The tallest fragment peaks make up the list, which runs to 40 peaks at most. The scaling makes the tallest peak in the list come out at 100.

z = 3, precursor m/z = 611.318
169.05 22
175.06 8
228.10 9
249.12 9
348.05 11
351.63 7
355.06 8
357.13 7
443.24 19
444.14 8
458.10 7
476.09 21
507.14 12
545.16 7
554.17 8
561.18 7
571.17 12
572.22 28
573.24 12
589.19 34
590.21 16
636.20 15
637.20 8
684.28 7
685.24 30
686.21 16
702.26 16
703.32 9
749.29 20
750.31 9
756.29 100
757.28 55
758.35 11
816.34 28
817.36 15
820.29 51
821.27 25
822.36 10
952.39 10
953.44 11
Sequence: M[Oxidation]TVQLINPVAIEQGM[Oxidation]R (prob. 99%)
PTMs: oxidation on M1 and oxidation on M15
Calculated mass: 1830.9332 Da
Bond coverage: 12 of 15
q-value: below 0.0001
Protein match: Elongation factor Tu (tuf, Q118Z2)
Protein's organism: Trichodesmium erythraeum
Observed mass: 1830.932 Da
Residues the ladder does not order: M1-T2, P8-V9, Q13-G14
Assigned peaks:
- 756.29: b14++
- 820.29: y7
- 589.19: b5
- 685.24: b6-NH3
- 572.22: b5-NH3
- 816.34: b7
- 821.27: y7 M+1
- 476.09: b4
- 749.29: y6
- 702.26: b6
- 590.21: b5 M+1
- 686.21: b6-NH3 M+1
- 817.36: b7 M+1
- 636.20: y5
- 571.17: b5-H2O
- 573.24: b5-NH3 M+1
- 507.14: y4
- 348.05: b3
- 249.12: b2
- 750.31: y6 M+1
- 703.32: b6 M+1
- 175.06: y1
- 458.10: b4-H2O
- 351.63: b6++
- 684.28: b6-H2O
- 561.18: a5

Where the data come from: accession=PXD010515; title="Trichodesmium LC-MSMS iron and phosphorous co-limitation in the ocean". The sample comes from Trichodesmium erythraeum IMS101. The sample: strain: IMS101. Proteins were subjected to digestion with trypsin. The instrument in this experiment was Orbitrap Fusion. Fragment masses are of low resolution, good to about 0.5 m/z.